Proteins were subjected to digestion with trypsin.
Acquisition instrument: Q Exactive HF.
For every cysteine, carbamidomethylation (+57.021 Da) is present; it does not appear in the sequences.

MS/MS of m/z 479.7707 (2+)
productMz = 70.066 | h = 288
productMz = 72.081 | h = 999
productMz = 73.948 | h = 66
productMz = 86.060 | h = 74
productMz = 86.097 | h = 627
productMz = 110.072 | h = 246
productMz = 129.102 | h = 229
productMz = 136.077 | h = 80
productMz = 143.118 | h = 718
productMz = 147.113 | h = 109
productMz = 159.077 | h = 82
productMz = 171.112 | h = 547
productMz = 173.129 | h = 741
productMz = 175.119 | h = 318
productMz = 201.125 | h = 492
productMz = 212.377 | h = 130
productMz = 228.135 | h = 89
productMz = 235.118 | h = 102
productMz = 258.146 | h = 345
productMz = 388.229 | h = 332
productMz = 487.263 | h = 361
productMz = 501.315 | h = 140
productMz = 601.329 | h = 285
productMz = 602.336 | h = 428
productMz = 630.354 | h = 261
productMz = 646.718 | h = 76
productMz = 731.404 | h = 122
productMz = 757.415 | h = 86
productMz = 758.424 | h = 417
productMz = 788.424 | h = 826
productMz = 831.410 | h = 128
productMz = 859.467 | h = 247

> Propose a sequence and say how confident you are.
VAGTELGGVR [99%]

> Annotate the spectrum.
y1 +R 175.119
y4 +GGV 388.229
y5 +L 501.315
y6 +E 630.354
y7 +T 731.404
y8 +G 788.424
y9 +A 859.467
b2 +VA 171.112
b3 +G 228.135
a2 143.118
internal GT 159.077
V immonium 72.081
L/I immonium 86.097

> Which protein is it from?
Nicotinate phosphoribosyltransferase (RSA3_01015, A0A147FCD3, Microbacterium testaceum), residues 242 to 251 (other genes whose proteins hold it: 5).

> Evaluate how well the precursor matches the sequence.
Compared with the calculated m/z (479.7694), the error amounts to +2.6 ppm.

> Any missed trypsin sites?
None were missed.

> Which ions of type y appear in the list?
y1, y4, y5, y6, y7, y8 and y9.